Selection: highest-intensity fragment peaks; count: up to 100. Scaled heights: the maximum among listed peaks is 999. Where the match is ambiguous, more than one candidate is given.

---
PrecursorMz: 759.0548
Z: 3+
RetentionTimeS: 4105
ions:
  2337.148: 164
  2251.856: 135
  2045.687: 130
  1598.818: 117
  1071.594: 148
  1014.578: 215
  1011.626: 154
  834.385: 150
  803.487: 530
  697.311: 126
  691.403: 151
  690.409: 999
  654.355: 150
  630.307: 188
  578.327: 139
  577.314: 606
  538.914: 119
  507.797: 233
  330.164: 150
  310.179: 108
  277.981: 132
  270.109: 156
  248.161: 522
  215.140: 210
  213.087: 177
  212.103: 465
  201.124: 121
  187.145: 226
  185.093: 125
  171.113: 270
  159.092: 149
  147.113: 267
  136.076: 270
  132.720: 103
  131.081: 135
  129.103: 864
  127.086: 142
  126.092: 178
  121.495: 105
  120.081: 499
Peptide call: (ac)-KIWC(cam)FGPDGTGPNILTDITK (confidence 85%); alternatively anything else (confidence 15%)
Modifications: acetylation on the N-terminus and carbamidomethylation on C4 | Theoretical neutral mass: 2274.1355 Da | Mass error: +3.1 ppm | Matched intensity: 74% | Cleavages seen: 10 of 19 | Protein: Elongation factor 2 (EEF2, P13639) | Position in protein: 648-667 | Organism: Homo sapiens | Observed mass: 2274.143 Da | Residues whose order the peaks leave open: I2-C4, F5-G6, P7-T10, P12-N13, T16-I18
Assigned peaks:
imm. F: 120.081
y1-H2O: 129.103
y1: 147.113
imm. W: 159.092
b1: 171.113
int(PD-CO): 185.093
int(LT-CO): 187.145
int(PN): 212.103
int(PD): 213.087
int(LT): 215.140
y2: 248.161
int(GPD): 270.109
int(LTD): 330.164
y9 2+: 507.797
y5: 577.314
y11-NH3 2+: 578.327
b4: 630.307
y6: 690.409
y7: 803.487
b6: 834.385
y9: 1014.578
y10: 1071.594

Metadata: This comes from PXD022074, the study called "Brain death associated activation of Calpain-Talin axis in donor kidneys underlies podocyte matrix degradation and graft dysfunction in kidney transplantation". Derived from Homo sapiens. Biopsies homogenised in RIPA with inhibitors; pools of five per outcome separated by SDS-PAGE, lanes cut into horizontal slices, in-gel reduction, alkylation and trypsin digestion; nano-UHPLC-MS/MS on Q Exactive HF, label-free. Sample details: run type: fraction series; material: kidney cortex biopsy, pooled; fraction: gel slice 08. The protein sample was treated with trypsin for digestion. The spectra were recorded on Q Exactive HF.